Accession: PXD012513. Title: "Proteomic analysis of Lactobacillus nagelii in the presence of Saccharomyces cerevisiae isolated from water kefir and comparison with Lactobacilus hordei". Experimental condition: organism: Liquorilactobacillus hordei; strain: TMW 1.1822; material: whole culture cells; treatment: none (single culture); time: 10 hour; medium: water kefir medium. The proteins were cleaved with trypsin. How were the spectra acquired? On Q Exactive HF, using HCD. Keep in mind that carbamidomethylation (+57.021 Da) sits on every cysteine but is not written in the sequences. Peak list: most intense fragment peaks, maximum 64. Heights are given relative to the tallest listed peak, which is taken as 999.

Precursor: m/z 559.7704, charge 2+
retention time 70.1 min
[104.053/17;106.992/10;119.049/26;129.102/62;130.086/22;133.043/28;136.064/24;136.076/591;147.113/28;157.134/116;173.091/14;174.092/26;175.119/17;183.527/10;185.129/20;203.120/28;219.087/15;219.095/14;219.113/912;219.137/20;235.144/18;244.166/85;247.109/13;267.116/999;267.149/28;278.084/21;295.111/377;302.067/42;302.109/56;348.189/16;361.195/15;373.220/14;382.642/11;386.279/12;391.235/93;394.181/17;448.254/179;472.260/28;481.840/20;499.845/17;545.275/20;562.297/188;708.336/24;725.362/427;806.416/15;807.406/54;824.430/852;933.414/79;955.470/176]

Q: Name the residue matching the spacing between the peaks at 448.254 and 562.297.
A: The match is asparagine (N): gap 114.043, residue mass 114.043.

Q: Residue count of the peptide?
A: Length: 9 residues.

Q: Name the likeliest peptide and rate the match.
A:
  YMVYNGPFK (prob. 99%)

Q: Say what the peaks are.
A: 104.053 (M immonium) | 129.102 (y(1)-H2O) | 130.086 (y(1)-NH3) | 136.076 (Y immonium) | 147.113 (y(1)) | 267.116 (a(2)) | 295.111 (b(2)) | 373.220 (y(3)-H2O) | 391.235 (y(3)) | 394.181 (b(3)) | 448.254 (y(4)) | 545.275 (y(5)-NH3) | 562.297 (y(5)) | 708.336 (y(6)-NH3) | 725.362 (y(6)) | 807.406 (y(7)-NH3) | 824.430 (y(7)) | 955.470 (y(8))

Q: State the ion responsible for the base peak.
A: m/z 267.116 = a(2); the first 2 residues (YM), charge 1+, minus CO.